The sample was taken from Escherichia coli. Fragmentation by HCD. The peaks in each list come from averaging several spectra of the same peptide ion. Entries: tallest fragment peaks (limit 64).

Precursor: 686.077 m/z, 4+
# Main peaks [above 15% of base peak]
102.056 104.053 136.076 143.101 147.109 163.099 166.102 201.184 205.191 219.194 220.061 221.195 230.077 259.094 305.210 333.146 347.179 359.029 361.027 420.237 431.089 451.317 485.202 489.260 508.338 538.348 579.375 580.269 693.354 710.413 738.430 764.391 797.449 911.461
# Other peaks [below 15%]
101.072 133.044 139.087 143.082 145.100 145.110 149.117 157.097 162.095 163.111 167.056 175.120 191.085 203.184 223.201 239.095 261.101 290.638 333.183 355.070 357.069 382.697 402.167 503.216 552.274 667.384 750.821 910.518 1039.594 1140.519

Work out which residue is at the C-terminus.
It is lysine (K).

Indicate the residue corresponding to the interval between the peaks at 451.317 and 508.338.
The gap equals 57.021 and corresponds to glycine (G), which has a residue mass of 57.021.

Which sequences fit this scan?
1) [iTRAQ8plex]-DC[Carbamidomethyl]IAFGDGMNDAEMLSMAGK[iTRAQ8plex] | 99%

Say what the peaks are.
102.06,imm. E
104.05,imm. M
133.04,imm. C(cam)
230.08,internal ND
305.21,tag ion
420.24,b1
451.32,y1
508.34,y2
552.27,a2
579.38,y3
580.27,b2
693.35,b3
710.41,y4
764.39,b4
797.45,y5
911.46,b5
1140.52,b8